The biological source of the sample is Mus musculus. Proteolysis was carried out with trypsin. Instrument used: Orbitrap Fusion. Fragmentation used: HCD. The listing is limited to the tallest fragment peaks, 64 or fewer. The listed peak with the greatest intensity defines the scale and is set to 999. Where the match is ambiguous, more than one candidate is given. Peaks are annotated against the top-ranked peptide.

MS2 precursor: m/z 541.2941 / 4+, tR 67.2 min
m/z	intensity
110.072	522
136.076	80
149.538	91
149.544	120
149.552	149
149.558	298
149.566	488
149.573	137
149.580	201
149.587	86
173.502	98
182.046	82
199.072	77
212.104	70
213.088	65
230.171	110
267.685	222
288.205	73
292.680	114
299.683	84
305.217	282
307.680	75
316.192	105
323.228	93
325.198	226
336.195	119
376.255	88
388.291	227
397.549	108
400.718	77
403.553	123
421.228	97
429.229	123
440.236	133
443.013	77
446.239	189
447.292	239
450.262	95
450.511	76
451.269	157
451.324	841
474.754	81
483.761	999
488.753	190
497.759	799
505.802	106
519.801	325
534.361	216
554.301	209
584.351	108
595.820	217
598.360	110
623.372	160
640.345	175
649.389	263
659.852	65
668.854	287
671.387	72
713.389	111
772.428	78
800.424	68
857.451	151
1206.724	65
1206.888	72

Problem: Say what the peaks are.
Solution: 110.07 = Imm-H | 267.69 = y2-CH4SO++ | 292.68 = b3++ | 299.68 = y2++ | 305.22 = whole tag | 336.20 = b4++ | 376.26 = b1 | 400.72 = b5++ | 403.55 = b9+++ | 429.23 = b6++ | 446.24 = b11+++ | 447.29 = b2 | 451.32 = y1 | 488.75 = b7-H2O++ | 497.76 = b7++ | 534.36 = y2-CH4SO | 554.30 = b8++ | 584.35 = b3 | 595.82 = b9-H2O++ | 598.36 = y2 | 640.35 = b10++ | 649.39 = y3-CH4SO | 659.85 = b11-H2O++ | 668.85 = b11++ | 671.39 = b4 | 713.39 = y3 | 772.43 = a5 | 800.42 = b5 | 857.45 = b6

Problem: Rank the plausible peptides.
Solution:
#1 (+304.21)-AAHSEGHITAGLDM(+15.99)K(+304.21), firm

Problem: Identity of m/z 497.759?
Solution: The annotation at m/z 497.759 is b7++, which stands for the first 7 residues (AAHSEGH), charge 2+.